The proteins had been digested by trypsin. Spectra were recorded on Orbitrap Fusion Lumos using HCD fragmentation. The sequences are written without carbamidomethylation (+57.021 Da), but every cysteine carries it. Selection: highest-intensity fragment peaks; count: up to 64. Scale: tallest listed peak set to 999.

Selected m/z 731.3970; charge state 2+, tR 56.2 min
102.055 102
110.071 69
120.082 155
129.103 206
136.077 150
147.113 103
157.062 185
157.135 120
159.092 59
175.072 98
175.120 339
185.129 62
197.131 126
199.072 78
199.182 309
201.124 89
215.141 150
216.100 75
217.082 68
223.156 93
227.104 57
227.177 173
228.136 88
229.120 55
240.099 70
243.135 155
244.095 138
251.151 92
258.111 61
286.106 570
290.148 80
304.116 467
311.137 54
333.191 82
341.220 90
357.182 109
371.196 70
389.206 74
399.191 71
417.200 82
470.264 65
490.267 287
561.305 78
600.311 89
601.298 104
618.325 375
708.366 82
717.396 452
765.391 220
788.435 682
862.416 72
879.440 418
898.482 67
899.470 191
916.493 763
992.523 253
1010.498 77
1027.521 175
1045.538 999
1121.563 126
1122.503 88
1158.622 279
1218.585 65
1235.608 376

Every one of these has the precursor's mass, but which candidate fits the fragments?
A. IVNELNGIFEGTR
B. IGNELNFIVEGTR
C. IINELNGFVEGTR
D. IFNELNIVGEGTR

The peptide is IINELNGFVEGTR (C). Matches (b and y ions) = 2 for A, 3 for B, 12 for C and 3 for D.

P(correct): 0.99
Identified fragments: imm E = 102.055, imm F = 120.082, y(1) = 175.120, a(2) = 199.182, b(2) = 227.177, y(3) = 333.191, b(3) = 341.220, internal INE = 357.182, b(4) = 470.264, y(5) = 561.305, y(6) = 708.366, y(7) = 765.391, y(8)-NH3 = 862.416, y(8) = 879.440, y(9) = 992.523, y(10) = 1121.563, y(11)-NH3 = 1218.585, y(11) = 1235.608